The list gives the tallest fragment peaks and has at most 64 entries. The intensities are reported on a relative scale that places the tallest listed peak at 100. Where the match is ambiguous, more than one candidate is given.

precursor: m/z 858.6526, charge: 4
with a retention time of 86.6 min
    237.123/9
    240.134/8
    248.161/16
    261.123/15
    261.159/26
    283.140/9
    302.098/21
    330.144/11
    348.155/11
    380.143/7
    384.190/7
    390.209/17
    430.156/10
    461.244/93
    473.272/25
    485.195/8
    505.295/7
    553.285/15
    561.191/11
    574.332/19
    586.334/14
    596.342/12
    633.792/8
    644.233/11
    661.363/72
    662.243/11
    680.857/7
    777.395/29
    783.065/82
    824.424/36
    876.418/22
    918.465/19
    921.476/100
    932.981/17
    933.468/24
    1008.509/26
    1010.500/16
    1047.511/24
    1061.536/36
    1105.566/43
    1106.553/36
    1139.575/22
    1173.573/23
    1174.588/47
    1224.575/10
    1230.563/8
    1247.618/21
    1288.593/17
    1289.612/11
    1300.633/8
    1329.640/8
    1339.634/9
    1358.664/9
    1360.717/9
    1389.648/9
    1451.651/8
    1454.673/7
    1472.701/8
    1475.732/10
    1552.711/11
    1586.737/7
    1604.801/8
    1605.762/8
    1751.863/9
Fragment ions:
| m/z | ion |
|---|---|
| 261.123 | YP internal |
| 302.098 | b3 |
| 330.144 | YPS-H2O internal |
| 348.155 | YPS internal |
| 380.143 | TYD internal |
| 390.209 | y3 |
| 430.156 | b5 |
| 461.244 | y4 |
| 553.285 | y10^2+ |
| 561.191 | b6 |
| 574.332 | y5 |
| 644.233 | b7-H2O |
| 661.363 | y6 |
| 662.243 | b7 |
| 824.424 | y7 |
| 921.476 | y8 |
| 1008.509 | y9 |
| 1105.566 | y10 |
| 1139.575 | y21^2+ |
| 1472.701 | y13 |
Putative peptide: DGEAGMTLTYDPTTAALHNGFYPSPYSIATNR (good)
Elemental formula: C151H223N39O51S | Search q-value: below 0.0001 | Protein match: RNA-binding motif, single-stranded-interacting protein 1 (Rbms1, Q91W59) | Taxon: Mus musculus | Precursor neutral mass: 3430.581 Da | Order not fixed by the main ion series: D1-E3, A4-G5, L8-D11, P12-N19, G20-Y22, T30-R32
Likely also present: LLPQGTVIFEDISIEHFEGTVTK, 3+, precursor 858.46. Ions: y2 248.161, y5 505.295, y8 918.465, y9 1047.511, y11 1247.618, y12 1360.717, y13 1475.732

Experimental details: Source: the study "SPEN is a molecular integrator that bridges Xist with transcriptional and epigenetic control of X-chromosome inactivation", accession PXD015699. This one is from Mus musculus. Recorded for this sample: material: nuclear extract; extract: GFP-trap immunoprecipitate. Proteins were digested with trypsin. The instrument was Q Exactive HF-X, and the fragmentation method was HCD.